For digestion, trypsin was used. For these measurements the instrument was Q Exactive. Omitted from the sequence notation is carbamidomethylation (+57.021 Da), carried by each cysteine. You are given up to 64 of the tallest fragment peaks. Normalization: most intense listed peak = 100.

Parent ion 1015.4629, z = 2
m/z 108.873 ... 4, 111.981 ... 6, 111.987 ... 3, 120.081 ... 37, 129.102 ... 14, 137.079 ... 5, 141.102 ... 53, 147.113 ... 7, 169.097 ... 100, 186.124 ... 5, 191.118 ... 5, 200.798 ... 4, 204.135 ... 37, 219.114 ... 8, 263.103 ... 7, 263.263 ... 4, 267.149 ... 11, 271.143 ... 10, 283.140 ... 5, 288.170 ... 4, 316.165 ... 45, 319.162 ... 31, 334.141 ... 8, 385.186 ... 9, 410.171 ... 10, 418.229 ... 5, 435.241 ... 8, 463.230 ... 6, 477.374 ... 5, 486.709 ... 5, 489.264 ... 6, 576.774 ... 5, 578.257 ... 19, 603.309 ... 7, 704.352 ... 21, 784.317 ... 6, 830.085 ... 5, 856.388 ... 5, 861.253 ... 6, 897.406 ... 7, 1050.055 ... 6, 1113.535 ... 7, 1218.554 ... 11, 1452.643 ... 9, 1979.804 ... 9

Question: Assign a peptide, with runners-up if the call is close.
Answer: PAFFDAYGDNLDTNAVDGK (confident, 99%)

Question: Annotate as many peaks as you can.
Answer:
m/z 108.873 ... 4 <?>, 111.981 ... 6 <?>, 111.987 ... 3 <?>, 120.081 ... 37 <imm(F)>, 129.102 ... 14 <y_1-H2O>, 137.079 ... 5 <?>, 141.102 ... 53 <a_2>, 147.113 ... 7 <y_1>, 169.097 ... 100 <b_2>, 186.124 ... 5 <y_2-H2O>, 191.118 ... 5 <int(AF-CO)>, 200.798 ... 4 <?>, 204.135 ... 37 <y_2>, 219.114 ... 8 <int(AF)>, 263.103 ... 7 <int(FD)>, 263.263 ... 4 <?>, 267.149 ... 11 <?>, 271.143 ... 10 <?>, 283.140 ... 5 <?>, 288.170 ... 4 <a_3>, 316.165 ... 45 <b_3>, 319.162 ... 31 <y_3>, 334.141 ... 8 <int(FDA)>, 385.186 ... 9 <?>, 410.171 ... 10 <int(FFD)>, 418.229 ... 5 <y_4>, 435.241 ... 8 <a_4>, 463.230 ... 6 <b_4>, 477.374 ... 5 <?>, 486.709 ... 5 <?>, 489.264 ... 6 <y_5>, 576.774 ... 5 <?>, 578.257 ... 19 <b_5>, 603.309 ... 7 <y_6>, 704.352 ... 21 <y_7>, 784.317 ... 6 <?>, 830.085 ... 5 <?>, 856.388 ... 5 <?>, 861.253 ... 6 <?>, 897.406 ... 7 <?>, 1050.055 ... 6 <?>, 1113.535 ... 7 <?>, 1218.554 ... 11 <y_12>, 1452.643 ... 9 <y_14>, 1979.804 ... 9 <?>